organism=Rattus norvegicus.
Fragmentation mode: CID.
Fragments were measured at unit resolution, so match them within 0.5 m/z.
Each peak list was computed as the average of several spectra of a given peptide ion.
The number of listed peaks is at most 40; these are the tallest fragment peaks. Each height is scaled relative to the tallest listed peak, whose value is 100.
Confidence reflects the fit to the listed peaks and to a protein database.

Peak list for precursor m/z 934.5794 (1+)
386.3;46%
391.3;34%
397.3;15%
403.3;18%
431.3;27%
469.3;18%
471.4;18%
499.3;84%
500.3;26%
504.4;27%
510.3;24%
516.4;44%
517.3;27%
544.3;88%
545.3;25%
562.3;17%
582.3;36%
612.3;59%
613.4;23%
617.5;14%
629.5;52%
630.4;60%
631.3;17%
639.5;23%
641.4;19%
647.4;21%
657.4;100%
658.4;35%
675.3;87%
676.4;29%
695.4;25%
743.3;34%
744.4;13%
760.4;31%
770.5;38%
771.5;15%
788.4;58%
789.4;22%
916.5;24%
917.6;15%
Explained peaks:
657.4  b6
544.3  b5
788.4  b7
629.5  a6
516.4  a5
770.5  b7-18
658.4  b6 isotope
391.3  y3
760.4  a7
504.4  y4
431.3  b4
545.3  b5 isotope
916.5  precursor-18
639.5  b6-18
789.4  b7 isotope
403.3  a4
771.5  b7-18 isotope
617.5  y5
Top hit: FGLLLLMK (confidence 99%)
Taxon: Rattus norvegicus | Residues whose order the peaks leave open: F1-L3